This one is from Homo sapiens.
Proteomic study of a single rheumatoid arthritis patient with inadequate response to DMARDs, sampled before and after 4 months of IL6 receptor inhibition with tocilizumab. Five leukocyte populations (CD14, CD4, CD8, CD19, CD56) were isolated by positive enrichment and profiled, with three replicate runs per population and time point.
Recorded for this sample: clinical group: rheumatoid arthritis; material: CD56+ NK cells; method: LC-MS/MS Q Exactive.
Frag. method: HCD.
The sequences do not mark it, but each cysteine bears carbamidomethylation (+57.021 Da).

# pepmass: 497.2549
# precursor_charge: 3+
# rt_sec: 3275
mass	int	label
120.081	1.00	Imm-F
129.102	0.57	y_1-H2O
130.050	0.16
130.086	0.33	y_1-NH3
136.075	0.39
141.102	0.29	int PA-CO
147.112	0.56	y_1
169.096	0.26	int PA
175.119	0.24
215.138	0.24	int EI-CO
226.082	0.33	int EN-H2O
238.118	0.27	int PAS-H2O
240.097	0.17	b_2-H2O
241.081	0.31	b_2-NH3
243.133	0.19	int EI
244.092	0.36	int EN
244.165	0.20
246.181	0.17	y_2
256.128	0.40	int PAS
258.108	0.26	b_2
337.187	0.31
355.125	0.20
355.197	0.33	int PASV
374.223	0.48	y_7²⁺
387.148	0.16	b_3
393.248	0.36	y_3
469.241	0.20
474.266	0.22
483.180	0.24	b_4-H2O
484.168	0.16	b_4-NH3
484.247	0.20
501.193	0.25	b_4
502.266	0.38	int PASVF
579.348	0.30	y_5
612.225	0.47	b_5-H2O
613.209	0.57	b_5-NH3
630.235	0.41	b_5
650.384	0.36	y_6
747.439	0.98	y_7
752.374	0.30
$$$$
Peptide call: QEENEIPASVFVK
How sure: 99%
Modifications: none
Elemental formula: C66H104N16O23
Precursor mass error: -2.1 ppm
Intensity explained: 82%
Bonds covered: 10 of 12
Organism: Homo sapiens
Observed mass: 1488.743 Da
Order taken from the database: Q1-E2, S9-V10